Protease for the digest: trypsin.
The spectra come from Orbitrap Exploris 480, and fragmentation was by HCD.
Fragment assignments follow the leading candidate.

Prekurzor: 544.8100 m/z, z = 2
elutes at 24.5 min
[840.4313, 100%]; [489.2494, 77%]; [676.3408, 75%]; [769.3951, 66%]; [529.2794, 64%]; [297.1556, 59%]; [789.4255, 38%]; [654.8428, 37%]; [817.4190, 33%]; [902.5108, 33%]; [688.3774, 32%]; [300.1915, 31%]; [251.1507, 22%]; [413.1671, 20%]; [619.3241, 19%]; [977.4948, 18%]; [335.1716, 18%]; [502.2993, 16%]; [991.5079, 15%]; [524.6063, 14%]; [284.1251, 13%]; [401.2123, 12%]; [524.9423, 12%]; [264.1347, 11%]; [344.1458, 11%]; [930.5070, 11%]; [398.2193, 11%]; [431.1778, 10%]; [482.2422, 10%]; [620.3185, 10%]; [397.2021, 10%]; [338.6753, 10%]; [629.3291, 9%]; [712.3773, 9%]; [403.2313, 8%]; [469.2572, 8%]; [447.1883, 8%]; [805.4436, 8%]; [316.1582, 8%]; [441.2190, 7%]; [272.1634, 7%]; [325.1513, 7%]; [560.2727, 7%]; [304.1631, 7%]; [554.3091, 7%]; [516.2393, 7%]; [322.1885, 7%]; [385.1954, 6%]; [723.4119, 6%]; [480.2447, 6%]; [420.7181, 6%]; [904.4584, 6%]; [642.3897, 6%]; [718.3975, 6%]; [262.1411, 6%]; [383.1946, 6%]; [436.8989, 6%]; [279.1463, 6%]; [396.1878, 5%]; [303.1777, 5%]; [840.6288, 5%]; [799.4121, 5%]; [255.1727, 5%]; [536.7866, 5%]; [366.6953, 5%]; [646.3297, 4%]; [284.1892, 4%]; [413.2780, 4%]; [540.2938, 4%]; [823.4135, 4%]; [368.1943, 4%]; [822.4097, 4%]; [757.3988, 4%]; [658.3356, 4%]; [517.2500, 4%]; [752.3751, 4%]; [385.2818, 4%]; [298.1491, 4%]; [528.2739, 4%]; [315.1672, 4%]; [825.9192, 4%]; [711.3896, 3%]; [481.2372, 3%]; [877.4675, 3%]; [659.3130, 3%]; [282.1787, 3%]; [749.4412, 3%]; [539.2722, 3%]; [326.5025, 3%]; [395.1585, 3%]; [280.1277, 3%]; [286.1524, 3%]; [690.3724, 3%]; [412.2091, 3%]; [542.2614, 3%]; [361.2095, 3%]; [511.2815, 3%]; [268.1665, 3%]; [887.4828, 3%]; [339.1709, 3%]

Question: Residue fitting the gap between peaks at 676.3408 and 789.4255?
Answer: The observed gap, 113.0847, agrees with the residue mass of leucine or isoleucine (L/I), 113.0841.

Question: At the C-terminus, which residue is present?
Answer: Arginine (R)

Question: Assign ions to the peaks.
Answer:
| m/z | ion |
|---|---|
| 282.1787 | b3-H2O |
| 284.1251 | PEG internal |
| 286.1524 | y3-NH3 |
| 300.1915 | b3 |
| 303.1777 | y3 |
| 338.6753 | y6++ |
| 385.2818 | a4 |
| 413.2780 | b4 |
| 529.2794 | y5 |
| 658.3356 | y6-H2O |
| 659.3130 | y6-NH3 |
| 676.3408 | y6 |
| 789.4255 | y7 |
| 902.5108 | y8 |

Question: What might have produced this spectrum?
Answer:
* SVLIFPEGAR	very high, 99%

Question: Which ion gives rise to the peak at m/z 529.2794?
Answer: Peak m/z 529.2794 -> y5: the last 5 residues (PEGAR), charge 1+.